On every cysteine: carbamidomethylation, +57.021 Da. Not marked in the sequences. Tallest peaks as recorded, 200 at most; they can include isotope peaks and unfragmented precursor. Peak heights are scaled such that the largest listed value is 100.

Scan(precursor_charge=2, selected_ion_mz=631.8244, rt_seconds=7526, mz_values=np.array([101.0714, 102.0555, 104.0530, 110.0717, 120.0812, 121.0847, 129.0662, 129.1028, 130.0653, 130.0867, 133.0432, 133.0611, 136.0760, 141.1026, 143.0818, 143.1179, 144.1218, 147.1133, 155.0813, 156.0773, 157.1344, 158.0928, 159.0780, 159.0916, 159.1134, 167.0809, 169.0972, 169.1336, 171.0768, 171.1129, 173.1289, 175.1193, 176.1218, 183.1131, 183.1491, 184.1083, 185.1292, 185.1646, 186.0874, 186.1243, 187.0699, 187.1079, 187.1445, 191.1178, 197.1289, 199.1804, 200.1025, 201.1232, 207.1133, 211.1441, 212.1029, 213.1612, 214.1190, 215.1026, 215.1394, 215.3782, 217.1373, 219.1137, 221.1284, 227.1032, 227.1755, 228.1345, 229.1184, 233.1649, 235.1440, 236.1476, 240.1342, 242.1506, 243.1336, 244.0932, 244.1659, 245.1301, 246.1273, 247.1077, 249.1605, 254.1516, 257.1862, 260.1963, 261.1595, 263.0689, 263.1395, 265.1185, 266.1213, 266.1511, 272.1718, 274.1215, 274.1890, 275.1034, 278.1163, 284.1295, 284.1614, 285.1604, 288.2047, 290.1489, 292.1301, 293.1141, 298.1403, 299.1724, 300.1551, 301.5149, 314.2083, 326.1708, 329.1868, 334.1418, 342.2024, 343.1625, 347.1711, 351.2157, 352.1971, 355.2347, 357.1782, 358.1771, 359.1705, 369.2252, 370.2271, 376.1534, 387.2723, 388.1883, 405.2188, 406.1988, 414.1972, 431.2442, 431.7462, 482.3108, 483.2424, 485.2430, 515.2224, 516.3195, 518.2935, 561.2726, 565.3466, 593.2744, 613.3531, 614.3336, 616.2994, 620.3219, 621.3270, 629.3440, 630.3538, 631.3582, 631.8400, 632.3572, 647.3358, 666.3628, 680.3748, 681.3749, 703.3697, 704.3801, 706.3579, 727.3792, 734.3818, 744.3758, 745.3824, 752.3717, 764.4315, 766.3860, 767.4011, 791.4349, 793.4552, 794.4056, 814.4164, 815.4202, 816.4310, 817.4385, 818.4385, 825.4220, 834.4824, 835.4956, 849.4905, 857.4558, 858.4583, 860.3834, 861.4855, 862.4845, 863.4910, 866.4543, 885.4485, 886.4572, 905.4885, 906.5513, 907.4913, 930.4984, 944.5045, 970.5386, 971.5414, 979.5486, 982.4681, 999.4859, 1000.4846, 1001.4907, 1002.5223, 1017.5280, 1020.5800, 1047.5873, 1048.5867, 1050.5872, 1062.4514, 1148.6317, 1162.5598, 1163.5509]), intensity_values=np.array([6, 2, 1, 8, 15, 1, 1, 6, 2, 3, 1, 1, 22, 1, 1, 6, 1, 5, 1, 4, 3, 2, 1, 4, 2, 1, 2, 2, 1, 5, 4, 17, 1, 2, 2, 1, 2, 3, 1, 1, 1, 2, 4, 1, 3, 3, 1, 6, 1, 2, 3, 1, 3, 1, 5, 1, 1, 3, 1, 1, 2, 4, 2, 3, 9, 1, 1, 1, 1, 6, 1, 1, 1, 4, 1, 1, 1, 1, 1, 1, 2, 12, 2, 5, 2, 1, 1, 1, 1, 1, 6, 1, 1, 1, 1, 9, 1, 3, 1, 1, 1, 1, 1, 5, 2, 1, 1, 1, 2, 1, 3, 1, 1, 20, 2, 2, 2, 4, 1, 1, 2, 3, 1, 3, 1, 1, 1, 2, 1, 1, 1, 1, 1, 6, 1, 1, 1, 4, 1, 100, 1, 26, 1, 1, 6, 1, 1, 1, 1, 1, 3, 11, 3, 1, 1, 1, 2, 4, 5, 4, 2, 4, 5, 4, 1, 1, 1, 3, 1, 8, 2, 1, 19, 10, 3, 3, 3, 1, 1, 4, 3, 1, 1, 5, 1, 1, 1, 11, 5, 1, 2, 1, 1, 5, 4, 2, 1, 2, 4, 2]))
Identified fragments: 175.1193 y1 +R; 272.1718 y2 +P; 369.2252 y3 +P; 482.3108 y4 +I; 629.3440 y5 +M[Oxidation]; 744.3758 y6 +D; 857.4558 y7 +L; 970.5386 y8 +L; 293.1141 b2 +EY; 406.1988 b3 +L; 158.0928 y1-NH3; 351.2157 y3-H2O; 352.1971 y3-NH3; 565.3466 y5-CH4SO; 680.3748 y6-CH4SO; 793.4552 y7-CH4SO; 275.1034 b2-H2O; 388.1883 b3-H2O; 616.2994 b5-H2O; 102.0555 a1; 265.1185 a2; 342.2024 internal LLD; 376.1534 internal LDM[Oxidation]; 104.0530 immonium M; 136.0760 immonium Y; 176.1218 y1 iso1; 266.1213 a2 iso1; 370.2271 y3 iso1; 681.3749 y6-CH4SO iso1; 745.3824 y6 iso1; 858.4583 y7 iso1; 971.5414 y8 iso1
Shortlist:
- EYLLDM[Oxidation]IPPR | 99%
Modifications: oxidation on M6 | Molecular formula: C57H91N13O17S | Mass error: -2.7 ppm | Intensity explained: 23% | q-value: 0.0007

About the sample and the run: Sample conditions: organism: Gallus gallus; fraction: high-pH fraction 7. The digesting enzyme was trypsin. Mass spectrometer Q Exactive, fragmentation HCD.